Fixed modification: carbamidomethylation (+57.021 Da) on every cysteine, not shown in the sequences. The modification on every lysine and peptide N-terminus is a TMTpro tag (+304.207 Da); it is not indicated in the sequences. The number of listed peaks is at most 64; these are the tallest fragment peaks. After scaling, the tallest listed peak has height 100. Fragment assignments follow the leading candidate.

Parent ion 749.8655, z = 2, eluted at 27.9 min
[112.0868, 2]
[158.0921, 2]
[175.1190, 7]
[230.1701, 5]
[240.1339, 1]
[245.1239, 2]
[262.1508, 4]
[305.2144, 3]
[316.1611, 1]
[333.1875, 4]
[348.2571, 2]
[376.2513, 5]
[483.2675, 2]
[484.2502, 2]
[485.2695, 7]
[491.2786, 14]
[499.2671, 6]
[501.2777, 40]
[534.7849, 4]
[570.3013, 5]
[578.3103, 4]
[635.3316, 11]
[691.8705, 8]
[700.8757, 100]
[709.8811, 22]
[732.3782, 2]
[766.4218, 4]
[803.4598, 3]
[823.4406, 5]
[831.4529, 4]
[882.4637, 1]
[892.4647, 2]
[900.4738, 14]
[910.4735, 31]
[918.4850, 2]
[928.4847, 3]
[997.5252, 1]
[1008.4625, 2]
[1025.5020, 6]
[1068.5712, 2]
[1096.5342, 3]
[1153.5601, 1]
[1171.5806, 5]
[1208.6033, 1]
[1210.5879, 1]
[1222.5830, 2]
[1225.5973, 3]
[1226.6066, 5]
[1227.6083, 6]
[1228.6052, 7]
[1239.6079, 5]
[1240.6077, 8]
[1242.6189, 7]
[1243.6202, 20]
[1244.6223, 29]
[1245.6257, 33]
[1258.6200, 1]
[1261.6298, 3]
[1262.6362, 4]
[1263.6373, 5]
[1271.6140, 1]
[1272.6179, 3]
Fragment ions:
  175.12 y1 +R
  262.15 y2 +S
  333.19 y3 +A
  501.28 y5 +PA
  376.25 b1 +A
  491.28 b2 +D
  578.31 b3 +S
  635.33 b4 +G
  732.38 b5 +P
  831.45 b6 +V
  158.09 y1-NH3
  245.12 y2-NH3
  316.16 y3-NH3
  483.27 y5-H2O
  484.25 y5-NH3
  570.30 y6-H3PO4
  766.42 y8-H3PO4
  823.44 y9-H3PO4
  910.47 y10-H3PO4
  1025.50 y11-H3PO4
  900.47 b7-H3PO4
  997.53 b8-H3PO4
  1068.57 b9-H3PO4
  348.26 a1
  803.46 a6
  700.88 precursor-H3PO4(2+)
  240.13 int PAA
  112.09 imm. R-NH3
  305.21 intact tag
Best candidate: ADSGPVS[Phospho]PAASR, secure, 99%
Elemental formula: C53[13C]7H101N16[15N]2O24P | Monoisotopic mass: 1497.7149 Da | Precursor error: +1.0 ppm | Explained intensity: 56% | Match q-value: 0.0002 | Protein match: PDZ domain-containing protein 2 (PDZD2, O15018) | Residues: 2031-2042

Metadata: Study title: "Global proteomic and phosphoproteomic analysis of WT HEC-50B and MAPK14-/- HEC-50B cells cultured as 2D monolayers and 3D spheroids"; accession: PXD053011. The sample was prepared from Homo sapiens. Experimental condition: strain: HEC-50B; material: cells; time: 12 days culture; extract: phosphopeptides (Fe-NTA enrichment); mixed conditions: wild type and MAPK14 knockout, 2D monolayer and 3D spheroid; fraction: 4. Proteins were subjected to digestion with trypsin. For these measurements the instrument was Orbitrap Exploris 480 and fragmentation was done by HCD.